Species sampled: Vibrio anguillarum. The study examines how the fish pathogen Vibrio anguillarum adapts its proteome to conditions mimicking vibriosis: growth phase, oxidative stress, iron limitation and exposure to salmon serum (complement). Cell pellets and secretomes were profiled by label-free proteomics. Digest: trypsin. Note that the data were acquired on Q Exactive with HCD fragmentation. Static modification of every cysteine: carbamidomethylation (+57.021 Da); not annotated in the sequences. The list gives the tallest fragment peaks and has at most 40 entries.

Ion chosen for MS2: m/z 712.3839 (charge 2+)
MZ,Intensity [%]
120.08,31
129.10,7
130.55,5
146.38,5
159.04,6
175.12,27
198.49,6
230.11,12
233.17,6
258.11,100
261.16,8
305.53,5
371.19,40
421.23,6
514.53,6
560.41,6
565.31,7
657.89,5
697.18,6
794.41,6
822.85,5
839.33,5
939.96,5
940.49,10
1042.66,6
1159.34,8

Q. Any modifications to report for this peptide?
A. Yes, the following: carbamylation on the N-terminus.

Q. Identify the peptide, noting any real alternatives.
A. (carb)-DVLLFIDNIYR
Est. probability: 0.85

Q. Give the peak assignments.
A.
175.12	y1+ +R
565.31	y4+ +NIY
940.49	y7+ +FID
159.04	b1+ +(carb)-D
258.11	b2+ +V
371.19	b3+ +L
230.11	a2+
233.17	LF-CO internal
261.16	LF internal
120.08	imm(F)

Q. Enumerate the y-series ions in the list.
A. y1, y4 and y7.

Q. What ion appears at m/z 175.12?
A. Peak at m/z 175.12, assigned y1+: the last residue (R), charge 1+.